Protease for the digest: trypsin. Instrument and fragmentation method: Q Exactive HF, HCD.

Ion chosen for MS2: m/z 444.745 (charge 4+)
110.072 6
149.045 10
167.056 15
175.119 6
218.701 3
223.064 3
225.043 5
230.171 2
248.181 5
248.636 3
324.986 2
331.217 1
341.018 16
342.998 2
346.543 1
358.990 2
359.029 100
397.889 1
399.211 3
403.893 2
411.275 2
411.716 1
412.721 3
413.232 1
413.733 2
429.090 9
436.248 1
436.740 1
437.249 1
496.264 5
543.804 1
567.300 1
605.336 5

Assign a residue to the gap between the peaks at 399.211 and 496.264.
For a gap of 97.053, the match is proline (P), with residue mass 97.053.

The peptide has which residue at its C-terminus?
Arginine, R.

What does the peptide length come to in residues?
Its length is 12 residues.

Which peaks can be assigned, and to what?
175.12 is y1 +R | 399.21 is y3 +SH | 496.26 is y4 +P | 248.64 is y4^2 | 567.30 is y5 +A | 411.28 is b3^2 +(+229.16)-K(+229.16)PH | 346.54 is b5^3 +TN(+0.98) | 605.34 is b7^2 +GD | 403.89 is b7^3 | 110.07 is Imm-H | 230.17 is tag ion

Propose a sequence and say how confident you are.
(+229.16)-K(+229.16)PHTN(+0.98)GDAPSHR
Match confidence: 0.85
Runners-up: none found

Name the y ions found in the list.
y1, y3, y4 and y5.